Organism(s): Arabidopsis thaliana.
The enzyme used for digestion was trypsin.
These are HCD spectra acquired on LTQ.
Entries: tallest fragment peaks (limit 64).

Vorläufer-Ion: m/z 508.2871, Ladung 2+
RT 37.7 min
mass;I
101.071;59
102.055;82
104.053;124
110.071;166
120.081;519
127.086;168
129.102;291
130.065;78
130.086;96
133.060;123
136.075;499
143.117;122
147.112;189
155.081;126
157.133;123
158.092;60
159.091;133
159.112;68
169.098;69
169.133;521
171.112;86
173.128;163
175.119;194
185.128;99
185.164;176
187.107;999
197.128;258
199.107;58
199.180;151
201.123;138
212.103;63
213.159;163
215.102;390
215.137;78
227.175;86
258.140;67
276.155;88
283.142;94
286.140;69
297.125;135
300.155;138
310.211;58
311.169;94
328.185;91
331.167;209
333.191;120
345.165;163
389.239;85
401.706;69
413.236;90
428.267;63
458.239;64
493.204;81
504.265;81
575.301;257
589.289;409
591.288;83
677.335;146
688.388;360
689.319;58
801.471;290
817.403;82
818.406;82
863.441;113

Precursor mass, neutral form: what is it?
It comes to 1014.560 Da, via (m/z − 1.00728) × 2.

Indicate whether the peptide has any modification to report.
No.

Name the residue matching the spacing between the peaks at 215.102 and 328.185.
Here the gap is 113.083, a match for leucine or isoleucine (L/I) with its residue mass of 113.084.

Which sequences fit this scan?
DVILADLEK [confident]

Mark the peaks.
147.112 is y1; 276.155 is y2; 389.239 is y3; 504.265 is y4; 575.301 is y5; 688.388 is y6; 801.471 is y7; 215.102 is b2; 328.185 is b3; 129.102 is y1-H2O; 130.086 is y1-NH3; 187.107 is a2; 300.155 is int. LAD; 413.236 is int. ILAD; 102.055 is imm E

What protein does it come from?
Remorin (DBP, O80837), residues 70 to 78.

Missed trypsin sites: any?
There are none.

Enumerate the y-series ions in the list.
y1, y2, y3, y4, y5, y6 and y7.